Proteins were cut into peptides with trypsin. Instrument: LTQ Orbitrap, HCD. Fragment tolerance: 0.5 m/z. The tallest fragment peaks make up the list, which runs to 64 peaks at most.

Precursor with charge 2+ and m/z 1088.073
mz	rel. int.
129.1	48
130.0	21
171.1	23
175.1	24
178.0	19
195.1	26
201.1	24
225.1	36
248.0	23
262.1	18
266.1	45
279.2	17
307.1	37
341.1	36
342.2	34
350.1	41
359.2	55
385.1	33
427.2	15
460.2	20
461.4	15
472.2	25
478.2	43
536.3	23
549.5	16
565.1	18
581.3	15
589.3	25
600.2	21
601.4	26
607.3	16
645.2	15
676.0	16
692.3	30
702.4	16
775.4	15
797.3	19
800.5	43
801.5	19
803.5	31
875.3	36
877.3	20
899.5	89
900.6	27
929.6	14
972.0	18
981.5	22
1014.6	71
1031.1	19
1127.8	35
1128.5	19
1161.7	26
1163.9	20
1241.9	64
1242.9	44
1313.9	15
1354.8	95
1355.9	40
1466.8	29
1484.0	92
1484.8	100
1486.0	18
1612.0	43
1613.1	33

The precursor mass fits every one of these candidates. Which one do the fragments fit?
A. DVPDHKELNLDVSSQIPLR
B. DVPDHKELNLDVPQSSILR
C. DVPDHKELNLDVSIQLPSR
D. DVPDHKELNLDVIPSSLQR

Choose C, DVPDHKELNLDVSIQLPSR. Looking at matched b and y ions, we get 16 for A, 14 for B, 18 for C and 14 for D.

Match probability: 99%
Annotated peaks: y1+ at 175.1, y2+ at 262.1, y3+ at 359.2, b4+ at 427.2, y4+ at 472.2, a5+ at 536.3, y5+ at 600.2, b6+ at 692.3, y7+ at 800.5, y7+ isotope at 801.5, b7-H2O+ at 803.5, y15++ at 875.3, y8+ at 899.5, y8+ isotope at 900.6, y9+ at 1014.6, y10+ at 1127.8, b10+ at 1161.7, y11+ at 1241.9, y11+ isotope at 1242.9, y12+ at 1354.8, y12+ isotope at 1355.9, y13-NH3+ at 1466.8, y13+ at 1484.0, y13+ isotope at 1484.8, y14+ at 1612.0, y14+ isotope at 1613.1